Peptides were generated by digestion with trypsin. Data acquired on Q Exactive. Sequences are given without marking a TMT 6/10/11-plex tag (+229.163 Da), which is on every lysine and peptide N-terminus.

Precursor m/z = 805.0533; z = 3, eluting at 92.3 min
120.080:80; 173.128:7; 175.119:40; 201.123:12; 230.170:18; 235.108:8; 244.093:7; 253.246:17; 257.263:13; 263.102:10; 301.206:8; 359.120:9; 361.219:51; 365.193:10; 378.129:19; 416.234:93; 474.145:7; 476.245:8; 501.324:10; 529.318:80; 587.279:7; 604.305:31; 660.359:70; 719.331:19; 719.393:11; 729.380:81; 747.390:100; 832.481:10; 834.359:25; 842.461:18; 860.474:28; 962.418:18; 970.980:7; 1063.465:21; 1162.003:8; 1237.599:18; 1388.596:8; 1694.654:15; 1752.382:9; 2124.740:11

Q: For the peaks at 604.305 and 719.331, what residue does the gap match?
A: They sit 115.026 apart, and that matches aspartate (D) (residue mass 115.027).

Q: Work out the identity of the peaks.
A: 175.12 = y1+, 361.22 = y3+, 476.25 = y4+, 604.31 = y5+, 719.33 = y6+, 834.36 = y7+, 962.42 = y8+, 1063.47 = y9+, 301.21 = b1+, 416.23 = b2+, 529.32 = b3+, 660.36 = b4+, 747.39 = b5+, 860.47 = b6+, 1237.60 = b9+, 587.28 = y5-NH3+, 1388.60 = y12-H2O+, 729.38 = b5-H2O+, 842.46 = b6-H2O+, 501.32 = a3+, 719.39 = a5+, 832.48 = a6+, 173.13 = int(SI-CO), 201.12 = int(SI), 235.11 = int(FD-CO), 244.09 = int(QD), 263.10 = int(FD), 359.12 = int(QDD), 378.13 = int(FDD), 474.15 = int(DDQD), 120.08 = immonium F, 230.17 = whole tag

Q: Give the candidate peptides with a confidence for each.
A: ADIMSIFDDLTQDDQDSVR, secure

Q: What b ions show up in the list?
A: b1, b2, b3, b4, b5, b6 and b9.

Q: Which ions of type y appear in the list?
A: y1, y3, y4, y5, y6, y7, y8 and y9.

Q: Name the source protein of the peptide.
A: Phosphatase PP2A regulatory subunit A/Splicing factor 3B subunit 1-like HEAT repeat domain-containing protein (KIW84_066139, A0A9D4WGY5, Pisum sativum), residues 201 to 219.

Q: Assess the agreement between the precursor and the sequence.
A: The error is +2.6 ppm relative to the theoretical m/z of 805.0512.